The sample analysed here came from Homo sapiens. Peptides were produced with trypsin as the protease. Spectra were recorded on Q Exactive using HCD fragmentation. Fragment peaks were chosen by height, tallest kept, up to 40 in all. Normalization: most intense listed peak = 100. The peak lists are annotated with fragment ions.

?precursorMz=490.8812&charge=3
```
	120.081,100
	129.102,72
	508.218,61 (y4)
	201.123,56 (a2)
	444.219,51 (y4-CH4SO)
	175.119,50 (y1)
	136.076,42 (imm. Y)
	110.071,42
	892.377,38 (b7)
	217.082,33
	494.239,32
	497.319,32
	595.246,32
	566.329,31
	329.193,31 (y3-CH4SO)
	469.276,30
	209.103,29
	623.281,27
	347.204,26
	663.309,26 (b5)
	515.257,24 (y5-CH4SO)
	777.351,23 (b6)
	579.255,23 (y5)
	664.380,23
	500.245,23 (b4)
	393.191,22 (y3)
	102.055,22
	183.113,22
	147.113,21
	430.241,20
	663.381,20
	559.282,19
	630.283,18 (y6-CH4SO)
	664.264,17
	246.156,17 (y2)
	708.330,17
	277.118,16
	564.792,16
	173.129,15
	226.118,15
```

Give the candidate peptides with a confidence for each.
#1 DIRDYNDADM(ox)AR - very high
Looks chimeric with: HAQEELPPPPPQK, 3+, precursor 489.93. Ions: y1 147.113, b2 209.103, y4 469.276, y5 566.329, b5 595.246, y6 663.381, b6 708.330